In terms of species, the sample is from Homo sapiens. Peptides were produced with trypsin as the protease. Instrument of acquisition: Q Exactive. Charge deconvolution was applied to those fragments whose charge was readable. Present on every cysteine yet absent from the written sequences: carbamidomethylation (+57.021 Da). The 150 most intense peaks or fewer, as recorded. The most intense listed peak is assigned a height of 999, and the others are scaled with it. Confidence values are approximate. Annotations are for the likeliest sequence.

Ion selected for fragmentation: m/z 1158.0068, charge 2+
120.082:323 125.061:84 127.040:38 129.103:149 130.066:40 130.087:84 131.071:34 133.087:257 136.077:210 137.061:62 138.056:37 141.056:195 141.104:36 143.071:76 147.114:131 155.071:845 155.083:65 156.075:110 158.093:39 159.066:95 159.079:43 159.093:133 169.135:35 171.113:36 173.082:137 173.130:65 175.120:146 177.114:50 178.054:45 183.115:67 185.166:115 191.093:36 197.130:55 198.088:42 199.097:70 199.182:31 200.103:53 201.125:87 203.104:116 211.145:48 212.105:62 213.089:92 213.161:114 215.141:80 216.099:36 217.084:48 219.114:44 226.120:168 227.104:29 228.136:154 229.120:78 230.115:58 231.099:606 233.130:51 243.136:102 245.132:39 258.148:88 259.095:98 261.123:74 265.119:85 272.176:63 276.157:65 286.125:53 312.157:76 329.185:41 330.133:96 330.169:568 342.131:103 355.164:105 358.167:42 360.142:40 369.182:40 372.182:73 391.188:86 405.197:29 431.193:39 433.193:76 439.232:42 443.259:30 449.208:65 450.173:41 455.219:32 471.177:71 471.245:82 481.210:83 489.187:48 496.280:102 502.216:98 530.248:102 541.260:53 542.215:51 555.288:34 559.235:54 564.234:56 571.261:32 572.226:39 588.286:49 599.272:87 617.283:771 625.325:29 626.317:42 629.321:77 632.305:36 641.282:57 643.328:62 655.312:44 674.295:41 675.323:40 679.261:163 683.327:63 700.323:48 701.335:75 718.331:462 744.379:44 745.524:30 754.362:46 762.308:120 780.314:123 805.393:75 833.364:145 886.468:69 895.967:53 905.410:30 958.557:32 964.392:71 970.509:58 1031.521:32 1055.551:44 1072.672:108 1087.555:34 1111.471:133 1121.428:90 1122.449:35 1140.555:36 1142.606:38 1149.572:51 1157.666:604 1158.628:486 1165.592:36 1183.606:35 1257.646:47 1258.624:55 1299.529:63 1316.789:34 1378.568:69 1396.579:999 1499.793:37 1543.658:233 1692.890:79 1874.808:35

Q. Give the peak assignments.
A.
  120.082 imm F
  129.103 y1-H2O
  130.087 y1-NH3
  147.114 y1
  155.083 PG internal
  185.166 VI-CO internal
  201.125 EV-CO internal
  203.104 a2
  213.089 b2-H2O
  213.161 VI internal
  215.141 IE-CO internal
  217.084 DT internal
  219.114 AF internal
  227.104 PE internal
  229.120 EV internal
  231.099 b2
  243.136 IE internal
  245.132 FP internal
  258.148 y2-H2O
  259.095 EE internal
  276.157 y2
  286.125 PGM internal
  312.157 b3-H2O
  330.133 EEA internal
  330.169 b3
  342.131 PED internal
  372.182 IEE internal
  391.188 y3
  433.193 FPGM internal
  471.177 PEDE internal
  502.216 y4-H2O
  564.234 PGMFM internal
  599.272 y5-H2O
  617.283 y5
  679.261 PGMFMD internal
  683.327 b6-H2O
  700.323 y6-H2O
  701.335 b6
  718.331 y6
  754.362 b7-H2O
  833.364 y7
  964.392 y8
  1111.471 y9
  1299.529 y11
  1378.568 y12-H2O
  1396.579 y12
  1543.658 y13

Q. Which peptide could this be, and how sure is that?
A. TEVIEEAFPGMFMDTPEDEK (99%)

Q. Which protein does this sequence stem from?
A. Mediator of RNA polymerase II transcription subunit 23 (MED23, Q9ULK4), residues 15 to 34.

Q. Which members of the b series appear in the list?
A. b2, b3 and b6.